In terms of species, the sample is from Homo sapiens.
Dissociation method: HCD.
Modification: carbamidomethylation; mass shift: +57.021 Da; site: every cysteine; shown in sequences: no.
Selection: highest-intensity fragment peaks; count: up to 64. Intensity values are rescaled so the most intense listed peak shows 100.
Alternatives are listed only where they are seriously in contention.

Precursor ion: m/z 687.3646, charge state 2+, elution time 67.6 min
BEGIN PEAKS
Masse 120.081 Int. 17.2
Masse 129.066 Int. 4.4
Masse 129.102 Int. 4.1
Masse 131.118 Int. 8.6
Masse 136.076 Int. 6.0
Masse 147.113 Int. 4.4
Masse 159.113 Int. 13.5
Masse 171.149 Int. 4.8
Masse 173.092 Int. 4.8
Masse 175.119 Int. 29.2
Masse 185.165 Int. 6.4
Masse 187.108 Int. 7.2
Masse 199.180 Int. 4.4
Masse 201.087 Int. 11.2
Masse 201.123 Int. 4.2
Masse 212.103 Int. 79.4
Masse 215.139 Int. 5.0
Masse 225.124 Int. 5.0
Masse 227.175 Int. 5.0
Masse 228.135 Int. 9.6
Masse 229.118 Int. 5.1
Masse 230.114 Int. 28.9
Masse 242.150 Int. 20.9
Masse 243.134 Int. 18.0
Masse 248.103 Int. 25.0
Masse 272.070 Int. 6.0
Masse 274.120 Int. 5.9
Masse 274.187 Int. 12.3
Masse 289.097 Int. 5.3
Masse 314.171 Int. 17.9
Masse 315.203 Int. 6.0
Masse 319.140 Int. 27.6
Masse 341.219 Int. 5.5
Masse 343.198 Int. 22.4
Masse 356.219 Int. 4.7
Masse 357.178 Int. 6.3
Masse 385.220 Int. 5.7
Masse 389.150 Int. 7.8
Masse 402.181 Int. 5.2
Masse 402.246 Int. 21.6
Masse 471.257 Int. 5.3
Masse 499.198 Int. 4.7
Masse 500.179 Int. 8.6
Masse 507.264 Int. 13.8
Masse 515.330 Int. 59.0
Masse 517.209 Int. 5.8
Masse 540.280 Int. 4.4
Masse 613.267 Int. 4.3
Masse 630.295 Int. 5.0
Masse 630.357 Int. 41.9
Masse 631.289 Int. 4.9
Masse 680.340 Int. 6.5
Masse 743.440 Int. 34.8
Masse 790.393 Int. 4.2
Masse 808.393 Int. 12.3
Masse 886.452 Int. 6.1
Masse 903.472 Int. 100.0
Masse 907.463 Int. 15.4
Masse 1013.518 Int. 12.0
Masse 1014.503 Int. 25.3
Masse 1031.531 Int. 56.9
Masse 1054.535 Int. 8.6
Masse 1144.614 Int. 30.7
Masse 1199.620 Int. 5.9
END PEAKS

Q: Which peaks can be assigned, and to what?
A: y1 = 175.119; y2 = 274.187; y3 = 402.246; y4 = 515.330; y5 = 630.357; y6 = 743.440; y7 = 903.472; y8 = 1031.531; y9 = 1144.614; b2 = 230.114; b3 = 343.198; b4 = 471.257; b5 = 631.289; b10 = 1199.620; y3-NH3 = 385.220; y7-NH3 = 886.452; y8-H2O = 1013.518; y8-NH3 = 1014.503; y8-H2O++ = 507.264; b2-H2O = 212.103; a3 = 315.203; LD-CO internal = 201.123; QV internal = 228.135; LD internal = 229.118; LQ internal = 242.150; CL internal = 274.120; QC internal = 289.097; VLQ internal = 341.219; DIQ internal = 357.178; CLD internal = 389.150; LQC internal = 402.181; QCLD internal = 517.209

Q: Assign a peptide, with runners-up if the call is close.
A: [+43.0058]-SVLQCLDIQVR 0.99

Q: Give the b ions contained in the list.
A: b2, b3, b4, b5 and b10.

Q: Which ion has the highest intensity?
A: What appears at m/z 903.472 is y7, namely the last 7 residues (CLDIQVR), charge 1+.

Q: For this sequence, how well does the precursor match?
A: Compared with the calculated m/z (687.3639), the error amounts to +1.0 ppm.